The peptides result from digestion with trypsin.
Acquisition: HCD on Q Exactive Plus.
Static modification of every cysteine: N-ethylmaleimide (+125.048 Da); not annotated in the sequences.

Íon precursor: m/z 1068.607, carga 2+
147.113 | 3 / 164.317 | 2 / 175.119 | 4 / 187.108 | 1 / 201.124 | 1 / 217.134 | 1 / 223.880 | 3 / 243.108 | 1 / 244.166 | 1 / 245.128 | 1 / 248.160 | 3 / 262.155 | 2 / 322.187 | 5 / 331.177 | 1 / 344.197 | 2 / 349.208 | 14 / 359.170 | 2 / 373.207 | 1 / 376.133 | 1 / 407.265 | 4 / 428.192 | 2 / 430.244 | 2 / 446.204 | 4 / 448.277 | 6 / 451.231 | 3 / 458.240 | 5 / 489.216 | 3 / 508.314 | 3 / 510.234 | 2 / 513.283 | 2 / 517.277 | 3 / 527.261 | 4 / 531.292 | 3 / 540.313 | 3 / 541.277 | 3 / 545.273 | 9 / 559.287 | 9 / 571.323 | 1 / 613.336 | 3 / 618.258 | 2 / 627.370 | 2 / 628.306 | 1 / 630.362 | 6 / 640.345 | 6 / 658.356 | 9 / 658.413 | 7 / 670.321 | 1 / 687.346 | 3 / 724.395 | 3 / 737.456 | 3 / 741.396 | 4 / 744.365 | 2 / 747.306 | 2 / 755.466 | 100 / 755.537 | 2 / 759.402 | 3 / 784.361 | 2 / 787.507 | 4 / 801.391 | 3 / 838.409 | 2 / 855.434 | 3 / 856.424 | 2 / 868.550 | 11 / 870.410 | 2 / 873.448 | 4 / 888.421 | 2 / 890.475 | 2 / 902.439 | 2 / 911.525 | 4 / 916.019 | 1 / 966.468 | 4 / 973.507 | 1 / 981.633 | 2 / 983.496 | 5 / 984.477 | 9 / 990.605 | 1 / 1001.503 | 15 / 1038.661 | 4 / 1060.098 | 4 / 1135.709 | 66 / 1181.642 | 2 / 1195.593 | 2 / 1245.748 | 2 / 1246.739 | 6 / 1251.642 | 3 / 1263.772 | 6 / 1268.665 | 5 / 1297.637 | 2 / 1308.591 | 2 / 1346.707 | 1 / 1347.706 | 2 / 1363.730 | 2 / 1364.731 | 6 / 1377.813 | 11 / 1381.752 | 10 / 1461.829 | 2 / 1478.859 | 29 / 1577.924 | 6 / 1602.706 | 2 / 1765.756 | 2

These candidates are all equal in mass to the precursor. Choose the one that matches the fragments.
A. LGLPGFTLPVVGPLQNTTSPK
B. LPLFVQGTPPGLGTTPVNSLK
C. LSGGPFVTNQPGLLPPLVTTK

Which one? C, LSGGPFVTNQPGLLPPLVTTK.

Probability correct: 0.99
Matched peaks:
y1	147.113
b2	201.124
PF-CO internal	217.134
NQ internal	243.108
PF internal	245.128
y2	248.160
PFV internal	344.197
y3	349.208
GGPF internal	359.170
PPLV internal	407.265
y4	448.277
PPLVT internal	508.314
a6	531.292
b6-H2O	541.277
b6	559.287
a7	630.362
b7-H2O	640.345
b7	658.356
y6	658.413
PFVTNQ internal	687.346
y7-H2O	737.456
b8-H2O	741.396
y7	755.466
b8	759.402
b9-H2O	855.434
b9-NH3	856.424
y8	868.550
b9	873.448
y17^2+	911.525
a10	973.507
y9	981.633
b10-H2O	983.496
b10-NH3	984.477
b10	1001.503
y10	1038.661
precursor-NH3^2+	1060.098
y11	1135.709
y12-H2O	1245.748
y12-NH3	1246.739
b13-NH3	1251.642
y12	1263.772
b13	1268.665
b14-H2O	1363.730
b14-NH3	1364.731
y13	1377.813
b14	1381.752
y14-NH3	1461.829
y14	1478.859
y15	1577.924